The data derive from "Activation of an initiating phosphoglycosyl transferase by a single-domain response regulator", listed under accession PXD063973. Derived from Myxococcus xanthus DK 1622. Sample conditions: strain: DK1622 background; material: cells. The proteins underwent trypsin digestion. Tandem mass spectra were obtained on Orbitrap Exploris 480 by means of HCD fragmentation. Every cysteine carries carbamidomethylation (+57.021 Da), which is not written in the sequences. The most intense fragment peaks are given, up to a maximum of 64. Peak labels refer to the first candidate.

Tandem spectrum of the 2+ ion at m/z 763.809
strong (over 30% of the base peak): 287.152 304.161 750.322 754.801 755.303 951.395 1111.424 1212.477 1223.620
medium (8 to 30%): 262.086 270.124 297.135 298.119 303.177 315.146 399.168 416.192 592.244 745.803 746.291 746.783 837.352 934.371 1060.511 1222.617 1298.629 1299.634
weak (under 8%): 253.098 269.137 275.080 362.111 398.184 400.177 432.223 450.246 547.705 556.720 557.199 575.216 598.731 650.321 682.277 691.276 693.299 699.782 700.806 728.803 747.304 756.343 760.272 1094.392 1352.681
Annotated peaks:
m/z 262.086: TC internal
m/z 275.080: CN internal
m/z 287.152: a2
m/z 297.135: b2-18
m/z 298.119: b2-17
m/z 303.177: y2
m/z 315.146: b2
m/z 362.111: CNS internal
m/z 398.184: b3-18
m/z 399.168: b3-17
m/z 416.192: b3
m/z 432.223: y3
m/z 547.705: y9-17(2+)
m/z 592.244: y4
m/z 691.276: y11-17(2+)
m/z 693.299: y5
m/z 699.782: y11(2+)
m/z 750.322: y6
m/z 754.801: parent-18(2+)
m/z 755.303: parent-17(2+)
m/z 760.272: b6-17
m/z 837.352: y7
m/z 934.371: y8-17
m/z 951.395: y8
m/z 1094.392: y9-17
m/z 1111.424: y9
m/z 1212.477: y10
What it could be:
1. QWTCNSGTCEQR | almost certain
Calculated mass: 1525.6038 Da
Residues whose order the peaks leave open: Q11-R12